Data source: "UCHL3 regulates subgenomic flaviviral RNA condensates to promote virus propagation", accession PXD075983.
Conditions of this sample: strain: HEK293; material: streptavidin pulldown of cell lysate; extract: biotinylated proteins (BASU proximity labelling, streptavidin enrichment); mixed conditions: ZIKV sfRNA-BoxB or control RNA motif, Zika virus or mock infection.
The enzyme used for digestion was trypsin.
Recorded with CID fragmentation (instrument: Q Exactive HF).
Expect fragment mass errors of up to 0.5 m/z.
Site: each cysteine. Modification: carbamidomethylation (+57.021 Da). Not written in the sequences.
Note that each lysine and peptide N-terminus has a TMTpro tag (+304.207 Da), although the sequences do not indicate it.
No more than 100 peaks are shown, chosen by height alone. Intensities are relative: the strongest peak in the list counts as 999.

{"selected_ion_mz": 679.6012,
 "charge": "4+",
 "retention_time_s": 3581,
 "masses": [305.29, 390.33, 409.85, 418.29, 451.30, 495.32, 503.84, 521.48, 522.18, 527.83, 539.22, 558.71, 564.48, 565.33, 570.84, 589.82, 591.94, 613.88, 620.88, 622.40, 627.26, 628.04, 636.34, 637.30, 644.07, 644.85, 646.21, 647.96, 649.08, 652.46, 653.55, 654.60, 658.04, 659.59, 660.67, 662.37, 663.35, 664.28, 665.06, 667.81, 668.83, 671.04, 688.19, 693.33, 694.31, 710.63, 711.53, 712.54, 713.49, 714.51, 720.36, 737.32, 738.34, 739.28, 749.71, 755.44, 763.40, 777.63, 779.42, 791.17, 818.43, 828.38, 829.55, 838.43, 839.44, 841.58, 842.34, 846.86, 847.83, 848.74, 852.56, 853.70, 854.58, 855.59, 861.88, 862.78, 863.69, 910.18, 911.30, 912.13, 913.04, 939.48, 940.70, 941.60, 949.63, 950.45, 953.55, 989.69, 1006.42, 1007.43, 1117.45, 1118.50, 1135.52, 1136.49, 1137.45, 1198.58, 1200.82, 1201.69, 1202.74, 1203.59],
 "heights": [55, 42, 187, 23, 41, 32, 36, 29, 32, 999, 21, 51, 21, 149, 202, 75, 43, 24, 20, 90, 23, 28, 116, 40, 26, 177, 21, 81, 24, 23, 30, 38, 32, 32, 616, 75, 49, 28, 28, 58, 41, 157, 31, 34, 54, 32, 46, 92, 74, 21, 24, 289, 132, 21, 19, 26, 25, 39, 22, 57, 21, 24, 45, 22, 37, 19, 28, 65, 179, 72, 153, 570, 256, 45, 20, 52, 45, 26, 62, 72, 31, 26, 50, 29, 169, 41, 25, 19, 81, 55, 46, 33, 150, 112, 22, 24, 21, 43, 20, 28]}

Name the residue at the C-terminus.
Arginine (R).

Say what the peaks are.
y4 539.22
y5 636.34
y6 737.32
y7 852.56
y9 1006.42
y10 1135.52
b1 418.29
b4 818.43
b4 2+ 409.85
b8 3+ 527.83
b9 3+ 570.84
b11 3+ 622.40
b12 3+ 660.67
b17 3+ 847.83
a1 390.33
y14 2+ or y8 949.63
y5 13C 637.30
y6 13C 738.34
y9 13C 1007.43
y10 13C 1136.49

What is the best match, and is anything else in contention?
LREDNKTDEGPDTPSYNR
Estimated confidence: firm, 99%
Alternative assignments: none close

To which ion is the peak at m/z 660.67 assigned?
The ion at m/z 660.67 is b12 3+, corresponding to the first 12 residues (LREDNKTDEGPD), charge 3+.